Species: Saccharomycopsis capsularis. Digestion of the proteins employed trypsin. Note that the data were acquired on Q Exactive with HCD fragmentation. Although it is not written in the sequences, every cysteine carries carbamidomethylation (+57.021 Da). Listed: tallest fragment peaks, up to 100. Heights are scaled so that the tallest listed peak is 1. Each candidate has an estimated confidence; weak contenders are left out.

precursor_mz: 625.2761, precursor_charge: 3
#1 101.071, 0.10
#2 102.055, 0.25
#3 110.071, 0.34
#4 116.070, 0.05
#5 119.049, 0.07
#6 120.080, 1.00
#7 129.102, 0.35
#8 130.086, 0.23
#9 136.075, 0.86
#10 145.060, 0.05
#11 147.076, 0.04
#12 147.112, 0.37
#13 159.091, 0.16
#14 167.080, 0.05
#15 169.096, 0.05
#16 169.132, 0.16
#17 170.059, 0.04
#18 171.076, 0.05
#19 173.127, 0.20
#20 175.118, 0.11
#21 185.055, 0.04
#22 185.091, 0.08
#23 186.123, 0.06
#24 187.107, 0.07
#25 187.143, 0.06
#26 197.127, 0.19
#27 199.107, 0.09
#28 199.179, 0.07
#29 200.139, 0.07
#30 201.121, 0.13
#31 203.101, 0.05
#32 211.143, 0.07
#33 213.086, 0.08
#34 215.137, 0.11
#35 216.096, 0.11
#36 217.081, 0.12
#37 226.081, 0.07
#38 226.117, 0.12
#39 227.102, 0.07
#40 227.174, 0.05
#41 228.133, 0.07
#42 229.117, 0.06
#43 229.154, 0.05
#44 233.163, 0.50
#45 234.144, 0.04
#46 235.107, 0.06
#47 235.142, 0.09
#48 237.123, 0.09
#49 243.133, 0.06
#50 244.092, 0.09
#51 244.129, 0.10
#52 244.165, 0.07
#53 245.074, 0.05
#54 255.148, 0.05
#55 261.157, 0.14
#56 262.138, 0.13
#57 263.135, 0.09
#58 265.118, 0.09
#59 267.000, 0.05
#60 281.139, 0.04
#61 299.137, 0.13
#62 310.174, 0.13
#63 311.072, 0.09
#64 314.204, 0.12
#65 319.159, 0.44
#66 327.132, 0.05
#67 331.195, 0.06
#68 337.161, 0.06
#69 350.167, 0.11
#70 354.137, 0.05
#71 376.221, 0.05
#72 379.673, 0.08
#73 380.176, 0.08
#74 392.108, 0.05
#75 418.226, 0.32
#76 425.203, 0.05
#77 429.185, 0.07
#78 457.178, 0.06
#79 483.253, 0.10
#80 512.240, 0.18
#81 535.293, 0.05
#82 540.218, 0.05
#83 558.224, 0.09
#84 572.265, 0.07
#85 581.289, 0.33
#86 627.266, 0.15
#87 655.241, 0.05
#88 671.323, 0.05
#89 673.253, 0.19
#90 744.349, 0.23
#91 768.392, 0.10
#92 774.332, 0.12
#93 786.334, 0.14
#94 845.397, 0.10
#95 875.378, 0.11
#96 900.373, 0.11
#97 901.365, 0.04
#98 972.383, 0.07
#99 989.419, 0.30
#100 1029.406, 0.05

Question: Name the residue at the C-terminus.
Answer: K, lysine.

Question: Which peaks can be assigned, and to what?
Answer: 102.055 Imm-E, 110.071 Imm-H, 120.080 Imm-F, 129.102 y1-H2O, 130.086 y1-NH3, 136.075 Imm-Y, 145.060 a2, 147.112 y1, 200.139 internal LN-CO, 201.121 internal DL-CO, 216.096 internal NE-CO, 217.081 internal TD, 226.081 internal NE-H2O, 228.133 internal LN, 229.117 internal DL, 235.142 internal YV-CO, 237.123 internal TY-CO, 244.092 internal NE, 244.129 y2-H2O, 262.138 y2, 263.135 internal YV, 265.118 internal TY, 299.137 internal YY-CO, 319.159 y3, 327.132 internal YY, 354.137 internal HTD, 418.226 y4, 429.185 a4, 457.178 b4, 540.218 b5-H2O, 558.224 b5, 581.289 y5, 655.241 b6-H2O, 673.253 b6, 744.349 y6, 786.334 b7, 845.397 y7, 900.373 b8

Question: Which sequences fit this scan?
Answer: DGFHTDLNETYYVGDK
Posterior probability: 0.99